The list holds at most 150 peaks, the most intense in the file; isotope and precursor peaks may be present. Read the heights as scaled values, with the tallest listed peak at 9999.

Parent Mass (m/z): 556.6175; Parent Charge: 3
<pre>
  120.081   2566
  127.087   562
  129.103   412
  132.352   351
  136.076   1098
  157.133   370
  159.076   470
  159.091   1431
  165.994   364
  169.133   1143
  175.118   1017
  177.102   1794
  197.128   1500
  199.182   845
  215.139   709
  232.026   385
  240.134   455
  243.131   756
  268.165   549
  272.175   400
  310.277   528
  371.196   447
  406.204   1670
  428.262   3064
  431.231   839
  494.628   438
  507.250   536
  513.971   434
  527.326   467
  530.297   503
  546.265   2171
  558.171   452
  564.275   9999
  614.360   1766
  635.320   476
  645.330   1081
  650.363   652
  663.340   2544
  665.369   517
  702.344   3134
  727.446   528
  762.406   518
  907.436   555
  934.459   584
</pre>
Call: GFPVAYVGDVVGTGSSR
ID confidence: firm, 99%
Mods: none
Formula: C74H114N20O24
Calculated mass: 1666.8315 Da
Share of listed intensity explained: 61%
Protein: Aconitate hydratase B (acnB, Q9I2V5)
Measured neutral mass: 1666.831 Da
Stretches of unproven order: G1-Y6, G8-D9, G14-S16
Peak annotations:
175.118 y1
406.204 y4
507.250 y5
564.275 y6
663.340 y7
762.406 y8
934.459 y10
635.320 b6
546.265 y6-H2O
645.330 y7-H2O
177.102 a2
159.076 internal GT
169.133 internal PV-CO
197.128 internal PV
268.165 internal PVA
431.231 internal PVAY
530.297 internal PVAYV
120.081 F immonium
136.076 Y immonium

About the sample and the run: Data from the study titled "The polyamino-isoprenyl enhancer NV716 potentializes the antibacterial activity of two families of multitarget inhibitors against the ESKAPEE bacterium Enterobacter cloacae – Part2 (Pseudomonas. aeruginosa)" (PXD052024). Sample: Pseudomonas aeruginosa BWHPSA046. Sample conditions: strain: PAO1; material: total cell lysate; extract: streptavidin enrichment of desthiobiotin-clicked proteins. Proteins were proteolysed with trypsin. Which instrument? Q Exactive Plus. Note that fragments of known charge are reported as if singly charged.